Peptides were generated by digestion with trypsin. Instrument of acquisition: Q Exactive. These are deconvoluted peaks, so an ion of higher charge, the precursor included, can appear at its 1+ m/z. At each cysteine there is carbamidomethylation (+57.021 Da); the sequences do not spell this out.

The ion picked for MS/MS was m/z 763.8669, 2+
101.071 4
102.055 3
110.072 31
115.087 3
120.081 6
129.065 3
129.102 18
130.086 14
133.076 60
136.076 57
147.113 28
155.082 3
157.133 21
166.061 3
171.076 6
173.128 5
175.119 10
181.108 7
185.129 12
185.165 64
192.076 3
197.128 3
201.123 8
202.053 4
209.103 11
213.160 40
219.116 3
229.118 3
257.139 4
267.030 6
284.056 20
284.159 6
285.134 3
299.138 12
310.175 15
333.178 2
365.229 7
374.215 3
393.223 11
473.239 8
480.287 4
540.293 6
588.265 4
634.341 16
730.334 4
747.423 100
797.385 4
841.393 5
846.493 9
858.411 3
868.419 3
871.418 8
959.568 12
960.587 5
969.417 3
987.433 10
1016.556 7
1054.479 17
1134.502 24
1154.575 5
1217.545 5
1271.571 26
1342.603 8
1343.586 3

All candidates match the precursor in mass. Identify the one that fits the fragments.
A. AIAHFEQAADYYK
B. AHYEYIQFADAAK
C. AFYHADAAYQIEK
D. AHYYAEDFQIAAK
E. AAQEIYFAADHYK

The answer is A.

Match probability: 99%
Labelled peaks: Imm-Q at 101.071, Imm-E at 102.055, Imm-H at 110.072, Imm-F at 120.081, y1-H2O at 129.102, y1-NH3 at 130.086, Imm-Y at 136.076, y1 at 147.113, a2 at 157.133, b2 at 185.129, y2 at 310.175, a4 at 365.229, b4 at 393.223, y3 at 473.239, b5 at 540.293, y4 at 588.265, y6 at 730.334, b7 at 797.385, y7 at 858.411, b8 at 868.419, y8-H2O at 969.417, y8 at 987.433, b10 at 1054.479, y9 at 1134.502, b11 at 1217.545, y10 at 1271.571, y11 at 1342.603